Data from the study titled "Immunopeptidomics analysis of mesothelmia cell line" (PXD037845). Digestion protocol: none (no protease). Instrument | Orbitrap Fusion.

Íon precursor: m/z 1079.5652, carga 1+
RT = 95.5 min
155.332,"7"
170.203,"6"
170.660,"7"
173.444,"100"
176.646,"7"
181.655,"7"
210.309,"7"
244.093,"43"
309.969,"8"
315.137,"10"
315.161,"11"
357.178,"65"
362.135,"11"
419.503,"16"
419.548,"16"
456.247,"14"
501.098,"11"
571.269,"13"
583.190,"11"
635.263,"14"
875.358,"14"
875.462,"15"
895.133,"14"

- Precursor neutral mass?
  Neutral mass: 1078.558 Da; formula: (m/z − 1.00728) × 1.

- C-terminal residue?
  L/I = leucine or isoleucine.

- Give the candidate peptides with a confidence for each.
  NELVDYITI [0.95]

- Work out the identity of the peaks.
  b3 = 357.178; b2 = 244.093; b4 = 456.247; b5 = 571.269

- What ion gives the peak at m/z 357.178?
  Peak m/z 357.178 -> b3: the first 3 residues (NEL), charge 1+.

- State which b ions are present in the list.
  b2, b3, b4 and b5.

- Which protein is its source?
  Serine/threonine-protein phosphatase 2A 56 kDa regulatory subunit epsilon isoform (PPP2R5E, Q16537), residues 94 to 102.